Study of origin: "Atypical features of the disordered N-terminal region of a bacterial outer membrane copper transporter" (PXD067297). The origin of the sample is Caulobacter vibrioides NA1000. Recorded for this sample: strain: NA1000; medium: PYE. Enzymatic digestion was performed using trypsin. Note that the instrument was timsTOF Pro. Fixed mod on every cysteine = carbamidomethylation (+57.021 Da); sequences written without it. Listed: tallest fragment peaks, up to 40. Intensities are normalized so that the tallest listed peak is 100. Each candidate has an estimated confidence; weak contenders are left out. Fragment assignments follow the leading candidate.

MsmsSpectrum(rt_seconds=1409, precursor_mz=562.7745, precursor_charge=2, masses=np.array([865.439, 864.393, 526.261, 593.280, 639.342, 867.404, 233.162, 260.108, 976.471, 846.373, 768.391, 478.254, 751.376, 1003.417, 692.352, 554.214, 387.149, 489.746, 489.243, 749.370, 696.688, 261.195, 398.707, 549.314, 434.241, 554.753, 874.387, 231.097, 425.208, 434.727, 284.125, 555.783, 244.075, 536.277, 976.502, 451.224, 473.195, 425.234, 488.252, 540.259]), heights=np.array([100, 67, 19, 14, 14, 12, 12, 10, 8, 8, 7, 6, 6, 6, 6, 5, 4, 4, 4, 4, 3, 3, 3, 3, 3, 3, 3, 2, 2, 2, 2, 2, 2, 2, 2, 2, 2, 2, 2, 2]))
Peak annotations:
425.208	y3 +SYR
526.261	y4 +T
639.342	y5 +I
768.391	y6 +E
865.439	y7 +P
260.108	b2 +MQ
751.376	y6-NH3
976.471	y8-NH3
488.252	y8-H2O++
Call: MQPEITSYR, 0.99
Mods: none
Theoretical neutral mass: 1123.5332 Da
Mass error: +1.1 ppm
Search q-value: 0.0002
Source protein: Zn-dependent hydrolase, glyoxalase II family (CCNA_00483, A0A0H3C6Y7)
Position in protein: 2-10
Species: Caulobacter vibrioides
Neutral mass: 1123.534 Da